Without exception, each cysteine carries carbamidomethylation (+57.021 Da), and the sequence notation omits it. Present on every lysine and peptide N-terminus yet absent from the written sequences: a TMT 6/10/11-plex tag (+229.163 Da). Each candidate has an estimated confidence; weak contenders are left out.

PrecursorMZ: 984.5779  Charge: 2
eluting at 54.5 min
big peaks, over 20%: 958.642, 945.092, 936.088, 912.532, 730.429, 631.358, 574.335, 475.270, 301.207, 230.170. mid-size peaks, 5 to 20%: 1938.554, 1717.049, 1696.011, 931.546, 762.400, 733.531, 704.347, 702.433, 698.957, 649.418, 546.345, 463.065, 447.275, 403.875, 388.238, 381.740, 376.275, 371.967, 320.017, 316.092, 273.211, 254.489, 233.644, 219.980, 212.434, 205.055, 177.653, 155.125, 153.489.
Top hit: ASSVGVLS[Phospho]PQKK - high, 99%
Formula: C76[13C]12H154N18[15N]3O26P
Calculated mass: 1967.1425 Da
Intensity explained: 56%
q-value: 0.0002
From protein: HMG domain-containing protein 4 (HMGXB4, Q9UGU5)
Position in protein: 490-501
Observed mass: 1967.141 Da
Residues the ladder does not order: L7-S8, P9-Q10
Explained peaks: 376.275 y1, 733.531 y2, 958.642 y4, 301.207 b1, 388.238 b2, 475.270 b3, 574.335 b4, 631.358 b5, 730.429 b6, 912.532 b8-H3PO4, 273.211 a1, 447.275 a3, 546.345 a4, 702.433 a6, 230.170 tag ion

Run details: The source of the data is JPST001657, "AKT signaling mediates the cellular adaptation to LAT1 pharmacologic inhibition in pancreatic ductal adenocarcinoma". This one is from Homo sapiens. The study asks how pancreatic cancer cells adapt to pharmacologic inhibition of the amino acid transporter LAT1. MIA PaCa-2 cells were treated with the LAT1 inhibitor JPH203, and a second experiment combined it with the AKT inhibitor MK-2206. Each experiment is one TMT-multiplexed set: the phosphoproteomics set was enriched by IMAC and run as several fractions, and the combination set was run as two runs. Peptides were produced with trypsin as the protease. The mass spectrometer was Q Exactive.